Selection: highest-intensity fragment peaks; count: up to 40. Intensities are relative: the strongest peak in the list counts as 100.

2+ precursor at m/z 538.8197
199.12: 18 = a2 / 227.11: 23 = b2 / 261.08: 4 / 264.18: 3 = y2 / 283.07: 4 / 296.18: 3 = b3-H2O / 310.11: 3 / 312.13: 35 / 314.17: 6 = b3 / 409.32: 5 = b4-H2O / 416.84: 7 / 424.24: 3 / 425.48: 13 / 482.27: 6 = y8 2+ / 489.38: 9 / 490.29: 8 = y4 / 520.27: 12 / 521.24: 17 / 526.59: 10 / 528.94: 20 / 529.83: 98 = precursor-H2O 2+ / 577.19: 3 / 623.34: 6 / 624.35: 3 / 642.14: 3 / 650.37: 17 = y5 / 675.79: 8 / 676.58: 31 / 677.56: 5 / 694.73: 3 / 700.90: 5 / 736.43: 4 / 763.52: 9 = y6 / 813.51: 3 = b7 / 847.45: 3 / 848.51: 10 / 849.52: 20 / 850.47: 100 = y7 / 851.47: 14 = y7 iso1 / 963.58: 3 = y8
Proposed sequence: ILSLC[Carbamidomethyl]PEIK[Label:2H(4)] 99%
Mods: carbamidomethylation on C5 and a SILAC label on K9
Matched intensity: 57%
Backbone bonds with an ion: 6 of 8
Protein's organism: Homo sapiens
Precursor neutral mass: 1075.625 Da

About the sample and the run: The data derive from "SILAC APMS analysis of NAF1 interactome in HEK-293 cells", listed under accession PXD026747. The sample was sourced from Homo sapiens. Sample details: strain: Flp-In T-REx 293; material: cells; time: 3 h induction. The digest was prepared with trypsin. MS instrument: LTQ Orbitrap Elite. Fragment m/z values are accurate only to about 0.5.